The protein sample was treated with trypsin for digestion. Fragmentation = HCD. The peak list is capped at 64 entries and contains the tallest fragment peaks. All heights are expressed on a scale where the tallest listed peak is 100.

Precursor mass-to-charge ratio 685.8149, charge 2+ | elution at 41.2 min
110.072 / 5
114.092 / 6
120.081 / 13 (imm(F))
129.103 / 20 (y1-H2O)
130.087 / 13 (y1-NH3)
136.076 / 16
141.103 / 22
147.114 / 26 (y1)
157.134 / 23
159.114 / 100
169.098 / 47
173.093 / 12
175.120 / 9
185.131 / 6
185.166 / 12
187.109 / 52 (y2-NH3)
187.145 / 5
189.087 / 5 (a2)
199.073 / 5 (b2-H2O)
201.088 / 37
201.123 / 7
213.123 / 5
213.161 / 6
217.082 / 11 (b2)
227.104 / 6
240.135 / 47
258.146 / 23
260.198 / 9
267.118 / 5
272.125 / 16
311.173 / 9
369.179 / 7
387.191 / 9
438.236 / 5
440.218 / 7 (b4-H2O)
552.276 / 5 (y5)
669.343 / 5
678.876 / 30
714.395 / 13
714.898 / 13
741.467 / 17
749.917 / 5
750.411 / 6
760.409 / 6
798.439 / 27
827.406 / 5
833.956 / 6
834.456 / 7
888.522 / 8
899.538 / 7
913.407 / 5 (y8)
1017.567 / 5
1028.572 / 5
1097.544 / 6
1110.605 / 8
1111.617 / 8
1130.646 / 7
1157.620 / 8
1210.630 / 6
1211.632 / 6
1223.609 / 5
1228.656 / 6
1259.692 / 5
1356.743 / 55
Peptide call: DTLQDM[Oxidation]VFNSGK [90%]
Modified residues: oxidation on M6 | Formula: C57H91N15O22S | Error: -2.3 ppm | Share of listed intensity explained: 18% | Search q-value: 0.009 | Order not shown by the fragments: D1-T2, L3-Q4, D5-V7, F8-G11